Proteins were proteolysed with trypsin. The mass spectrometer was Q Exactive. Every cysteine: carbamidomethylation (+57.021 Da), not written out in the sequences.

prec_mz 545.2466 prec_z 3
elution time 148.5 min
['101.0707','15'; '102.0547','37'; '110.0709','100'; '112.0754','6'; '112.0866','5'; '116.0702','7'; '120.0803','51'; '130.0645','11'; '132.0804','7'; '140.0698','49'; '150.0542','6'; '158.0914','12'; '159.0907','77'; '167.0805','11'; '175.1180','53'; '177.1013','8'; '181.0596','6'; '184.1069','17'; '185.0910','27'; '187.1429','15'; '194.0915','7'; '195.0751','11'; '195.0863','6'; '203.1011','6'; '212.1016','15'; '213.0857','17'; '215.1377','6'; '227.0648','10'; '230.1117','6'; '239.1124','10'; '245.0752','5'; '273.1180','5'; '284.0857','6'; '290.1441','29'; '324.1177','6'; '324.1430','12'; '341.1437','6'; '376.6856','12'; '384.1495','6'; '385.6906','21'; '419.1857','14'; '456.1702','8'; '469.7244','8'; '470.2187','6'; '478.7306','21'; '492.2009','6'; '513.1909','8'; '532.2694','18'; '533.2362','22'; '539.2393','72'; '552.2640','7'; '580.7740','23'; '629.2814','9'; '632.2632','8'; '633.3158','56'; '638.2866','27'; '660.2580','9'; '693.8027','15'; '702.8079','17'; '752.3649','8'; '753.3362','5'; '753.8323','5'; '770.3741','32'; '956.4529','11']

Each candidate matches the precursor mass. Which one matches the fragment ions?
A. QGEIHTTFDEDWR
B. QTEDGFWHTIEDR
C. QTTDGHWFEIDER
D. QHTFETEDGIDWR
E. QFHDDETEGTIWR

Which one? B, QTEDGFWHTIEDR.

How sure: very high, 99%
Fragment ions: a1 101.0707; Imm-E 102.0547; Imm-H 110.0709; Imm-R-NH3 112.0866; Imm-F 120.0803; y1-NH3 158.0914; Imm-W 159.0907; y1 175.1180; TI-CO internal 187.1429; b2-H2O 212.1016; b2-NH3 213.0857; TI internal 215.1377; ED-H2O internal 227.0648; b2 230.1117; HT internal 239.1124; ED internal 245.0752; y2-NH3 273.1180; y2 290.1441; WH internal 324.1430; b3-H2O 341.1437; y6-H2O 2+ 376.6856; y6 2+ 385.6906; y3 419.1857; b4-H2O 456.1702; y7-H2O 2+ 469.7244; y7-NH3 2+ 470.2187; y7 2+ 478.7306; b8-H2O 2+ 492.2009; b5-H2O 513.1909; y4 532.2694; precursor-H2O 3+ 539.2393; y8 2+ 552.2640; y9 2+ 580.7740; y10-H2O 2+ 629.2814; y5 633.3158; y10 2+ 638.2866; b6-H2O 660.2580; y11-H2O 2+ 693.8027; y11 2+ 702.8079; y6-H2O 752.3649; y12 2+ 753.3362; y12 2+ isotope 753.8323; y6 770.3741; y7 956.4529